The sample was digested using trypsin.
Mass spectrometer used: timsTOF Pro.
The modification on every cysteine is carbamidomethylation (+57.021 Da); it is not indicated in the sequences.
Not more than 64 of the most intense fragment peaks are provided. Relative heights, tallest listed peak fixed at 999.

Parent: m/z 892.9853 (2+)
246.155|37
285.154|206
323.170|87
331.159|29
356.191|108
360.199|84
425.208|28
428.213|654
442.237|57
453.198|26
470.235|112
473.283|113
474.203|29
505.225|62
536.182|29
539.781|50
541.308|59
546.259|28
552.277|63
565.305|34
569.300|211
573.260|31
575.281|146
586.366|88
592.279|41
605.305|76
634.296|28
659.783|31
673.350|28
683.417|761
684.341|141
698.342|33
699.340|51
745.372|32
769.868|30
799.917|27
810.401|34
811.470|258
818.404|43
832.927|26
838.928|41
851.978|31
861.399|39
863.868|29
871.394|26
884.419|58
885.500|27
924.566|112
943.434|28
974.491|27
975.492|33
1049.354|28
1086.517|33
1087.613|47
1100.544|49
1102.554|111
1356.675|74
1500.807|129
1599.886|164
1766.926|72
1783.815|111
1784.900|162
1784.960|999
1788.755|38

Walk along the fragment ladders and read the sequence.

Precursor neutral mass is 1783.956 Da (m/z 892.9853, charge state 2+).

Reading the y ions from the C-terminus, with water plus a proton (19.018) as the start:
y2 246.155: +227.137 = a gap that could be A + R, or L/I + N, or Q + V
y3 360.199: +114.044 = N
y4 473.283: +113.084 = L/I
y5 586.366: +113.083 = L/I
y6 683.417: +97.051 = P
y7 811.470: +128.053 = Q
y8 924.566: +113.096 = L/I
y9 1087.613: +163.047 = Y
y 1500.807: +413.194 = a gap that this step does not resolve
y 1599.886: +99.079 = V
From the last y ion to the intact peptide (MH+): 185.08 = a gap that could be A + N, or G + Q

The b-ion series, read from the N-terminus, with a start of 1.007 (one proton):
b 285.154: +284.147 = a gap that could be F + H, or Q + R
b 356.191: +71.037 = A
b 470.235: +114.044 = a gap consistent with N, or G + G
b 569.300: +99.065 = V
b 698.342: +129.042 = E
b 861.399: +163.057 = Y
b 974.491: +113.092 = L/I
b 1102.554: +128.063 = Q

That gives [gap 185.08]VA[gap 114.044]VEYLQPLLN[gap 227.137]; these steps do not settle the rest. L = Leu or Ile.

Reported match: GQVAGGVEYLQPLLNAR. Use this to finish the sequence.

- GQ: calculated 185.080, observed 185.08
- GG: calculated 114.043, observed 114.044
- AR: calculated 227.138, observed 227.137
The peptide's calculated mass is 1783.958 Da.

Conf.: 99%
Fragment matches: 246.16 = y2, 285.15 = b3, 356.19 = b4, 360.20 = y3, 442.24 = a6, 470.24 = b6, 473.28 = y4, 541.31 = a7, 552.28 = b7-NH3, 569.30 = b7, 586.37 = y5, 683.42 = y6, 698.34 = b8, 811.47 = y7, 861.40 = b9, 924.57 = y8, 974.49 = b10, 975.49 = b10 13C, 1087.61 = y9, 1102.55 = b11, 1500.81 = y14, 1599.89 = y15, 1784.96 = precursor